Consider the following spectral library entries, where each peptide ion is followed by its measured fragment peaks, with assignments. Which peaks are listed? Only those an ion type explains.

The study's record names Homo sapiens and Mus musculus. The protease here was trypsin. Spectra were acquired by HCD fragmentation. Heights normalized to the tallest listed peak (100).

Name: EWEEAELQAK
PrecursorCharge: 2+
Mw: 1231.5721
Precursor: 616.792
peaks:
  129.102: 100.0  # y1-H2O
  130.086: 40.1  # y1-NH3
  147.113: 83.6  # y1
  159.090: 17.4  # Imm-W
  218.150: 33.6  # y2
  288.134: 50.6  # a2
  298.119: 78.4  # b2-H2O
  316.130: 16.2  # b2
  329.184: 15.8  # y3-NH3
  346.210: 19.6  # y3
  427.161: 21.9  # b3-H2O
  459.294: 42.7  # y4
  588.335: 38.0  # y5
  659.374: 71.8  # y6
  770.407: 20.9  # y7-H2O
  788.415: 90.1  # y7
  899.444: 29.7  # y8-H2O
  917.458: 91.1  # y8
P(correct): 0.99